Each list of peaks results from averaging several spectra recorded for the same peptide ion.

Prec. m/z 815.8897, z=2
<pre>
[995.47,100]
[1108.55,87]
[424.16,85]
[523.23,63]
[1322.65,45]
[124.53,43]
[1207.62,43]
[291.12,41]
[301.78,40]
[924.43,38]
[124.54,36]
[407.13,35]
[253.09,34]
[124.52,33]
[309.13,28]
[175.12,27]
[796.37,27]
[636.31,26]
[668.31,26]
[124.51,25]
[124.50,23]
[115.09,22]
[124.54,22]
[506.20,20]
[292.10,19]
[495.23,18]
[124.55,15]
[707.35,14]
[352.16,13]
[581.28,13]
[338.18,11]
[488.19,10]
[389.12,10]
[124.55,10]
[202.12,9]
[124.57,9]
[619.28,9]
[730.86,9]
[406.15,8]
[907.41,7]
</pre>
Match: GNHDVLAQQSGWYR
Conf.: 0.99
Mods: none
Formula: C71H103N23O22
Theoretical neutral mass: 1629.7648 Da
Explained intensity: 73%
Bonds covered: 10 of 13
Protein match: Multidrug resistance-like ATP-binding protein MdlA (mdlA, P77265)
Protein positions: 552-565
Protein's organism: Escherichia coli
Residues the ladder does not order: G1-H3, G11-W12
Assignments:
y1	175.12
int HD	253.09
b3-H2O	291.12
b3-NH3	292.10
b3	309.13
y2	338.18
int HDV	352.16
b4-H2O	406.15
b4-NH3	407.13
b4	424.16
a5	495.23
b5-NH3	506.20
b5	523.23
y4	581.28
b6-NH3	619.28
b6	636.31
y5	668.31
b7	707.35
y6	796.37
y7-NH3	907.41
y7	924.43
y8	995.47
y9	1108.55
y10	1207.62
y11	1322.65

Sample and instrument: Sample from Escherichia coli. Fragmentation = HCD.